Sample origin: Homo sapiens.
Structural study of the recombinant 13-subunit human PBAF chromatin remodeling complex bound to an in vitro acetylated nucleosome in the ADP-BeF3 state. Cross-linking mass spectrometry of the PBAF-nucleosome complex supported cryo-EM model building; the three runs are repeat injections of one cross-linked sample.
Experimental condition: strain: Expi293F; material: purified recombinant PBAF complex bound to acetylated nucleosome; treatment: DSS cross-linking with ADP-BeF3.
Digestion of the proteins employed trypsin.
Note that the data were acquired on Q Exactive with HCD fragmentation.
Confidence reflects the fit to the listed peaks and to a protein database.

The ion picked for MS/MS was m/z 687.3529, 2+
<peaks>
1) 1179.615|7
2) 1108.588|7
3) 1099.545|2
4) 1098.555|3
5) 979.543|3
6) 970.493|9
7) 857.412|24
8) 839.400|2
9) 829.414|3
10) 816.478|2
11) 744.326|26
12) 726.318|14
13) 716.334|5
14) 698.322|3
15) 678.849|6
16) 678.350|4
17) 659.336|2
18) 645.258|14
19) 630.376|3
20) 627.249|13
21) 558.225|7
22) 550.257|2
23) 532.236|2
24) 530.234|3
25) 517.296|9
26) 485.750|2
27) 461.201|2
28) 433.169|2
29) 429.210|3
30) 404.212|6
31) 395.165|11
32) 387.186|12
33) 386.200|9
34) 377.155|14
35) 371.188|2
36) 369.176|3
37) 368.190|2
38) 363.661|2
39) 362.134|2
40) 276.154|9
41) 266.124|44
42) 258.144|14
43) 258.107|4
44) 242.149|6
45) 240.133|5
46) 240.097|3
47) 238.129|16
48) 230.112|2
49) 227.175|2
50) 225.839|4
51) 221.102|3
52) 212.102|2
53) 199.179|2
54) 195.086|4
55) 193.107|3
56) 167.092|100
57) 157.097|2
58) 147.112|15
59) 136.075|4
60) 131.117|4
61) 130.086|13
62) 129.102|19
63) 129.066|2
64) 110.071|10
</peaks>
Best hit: (cam)-HAEYSVILQEK - 0.50 or H(cam)AEYSVILQEK - 0.40
Species: Homo sapiens; Observed mass: 1372.691 Da
Peak annotations, taking the likeliest candidate: imm(H) 110.071, y1-H2O 129.102, y1-NH3 130.086, imm(Y) 136.075, y1 147.112, a1 167.092, b1 195.086, internal-IL-CO 199.179, internal-IL 227.175, internal-QE-CO 230.112, a2 238.129, internal-QE-H2O 240.097, internal-LQ 242.149, internal-QE 258.107, y2-H2O 258.144, b2 266.124, y2 276.154, b6-H2O^2 363.661, internal-LQE 371.188, b3-H2O 377.155, y3-H2O 386.200, y3-NH3 387.186, b3 395.165, y3 404.212, b7^2 429.210, b8^2 485.750, y4 517.296, a4 530.234, b4 558.225, b5-H2O 627.249, y5 630.376, b5 645.258, precursor-H2O^2 678.350, precursor-H2O^2 M+1 678.849, a6 716.334, b6-H2O 726.318, b6 744.326, y7 816.478, a7 829.414, b7-H2O 839.400, b7 857.412, b8 970.493, y8 979.543, b9 1098.555, y9 1108.588, y10 1179.615